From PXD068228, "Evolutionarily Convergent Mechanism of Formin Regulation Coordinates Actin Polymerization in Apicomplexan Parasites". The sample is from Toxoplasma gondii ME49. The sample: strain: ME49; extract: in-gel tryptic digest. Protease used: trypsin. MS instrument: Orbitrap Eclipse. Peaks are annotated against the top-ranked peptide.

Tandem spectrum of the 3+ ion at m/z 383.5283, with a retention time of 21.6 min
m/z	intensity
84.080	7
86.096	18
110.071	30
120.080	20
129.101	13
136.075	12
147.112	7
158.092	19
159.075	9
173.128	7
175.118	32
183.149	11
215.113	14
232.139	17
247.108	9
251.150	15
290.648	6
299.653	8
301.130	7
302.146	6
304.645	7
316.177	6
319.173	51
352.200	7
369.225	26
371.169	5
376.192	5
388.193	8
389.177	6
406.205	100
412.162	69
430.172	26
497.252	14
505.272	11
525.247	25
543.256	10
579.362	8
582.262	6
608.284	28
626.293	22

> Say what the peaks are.
imm L/I (86.10); imm H (110.07); imm Y (136.08); y1-NH3 (158.09); y1 (175.12); y2-NH3 (215.11); y2 (232.14); internal-HL (251.15); internal-YH (301.13); y3-NH3 (302.15); y3 (319.17); internal-HLT (352.20); y4-H2O (388.19); y4-NH3 (389.18); y4 (406.21); b3-H2O (412.16); b3 (430.17); y5 (505.27); b4-H2O (525.25); b4 (543.26); b5-H2O (626.29)

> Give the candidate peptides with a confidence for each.
EYHLTVSSGR
Probability correct: 0.99

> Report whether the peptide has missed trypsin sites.
No.

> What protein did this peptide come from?
Nucleosome assembly protein (Nap) protein (TGME49_244110, A0A125YU98), residues 265 to 274.

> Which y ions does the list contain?
y1, y2, y3, y4 and y5.